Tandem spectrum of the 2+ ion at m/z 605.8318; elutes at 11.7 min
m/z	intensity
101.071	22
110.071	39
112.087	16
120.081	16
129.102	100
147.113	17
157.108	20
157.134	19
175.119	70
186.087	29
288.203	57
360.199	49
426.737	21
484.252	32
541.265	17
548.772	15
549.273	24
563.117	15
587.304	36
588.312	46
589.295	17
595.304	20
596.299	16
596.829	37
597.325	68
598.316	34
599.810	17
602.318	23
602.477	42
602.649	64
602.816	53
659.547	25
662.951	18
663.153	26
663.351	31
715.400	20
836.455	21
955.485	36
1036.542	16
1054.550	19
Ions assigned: 175.12: y1 +R | 955.49: y9 | 1054.55: y10 +V | 836.46: b8 | 1036.54: b10 +AE | 157.11: y1-18 | 596.83: parent-18(2+) | 112.09: immonium R-17
Best candidate: RVPVPSAEAER
How sure: good
Modifications: none
Molecular formula: C51H87N17O17
Calculated monoisotopic mass: 1209.6466 Da
Precursor error: +2.0 ppm
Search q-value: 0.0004
Protein match: Polyphosphate kinase (ppk, B2UQN5)
Measured neutral mass: 1209.649 Da
Order not fixed by the main ion series: P3-E8, A9-E10

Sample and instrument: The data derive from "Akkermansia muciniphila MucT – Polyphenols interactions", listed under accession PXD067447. The material is from Akkermansia muciniphila ATCC BAA-835. Conditions of this sample: strain: MucT (ATCC BAA-835); material: cells; medium: basal medium; treatment: vehicle control; time: 21 h. The digest was prepared with trypsin. Mass spectrometer: Orbitrap Exploris 480. Fragmentation method: HCD.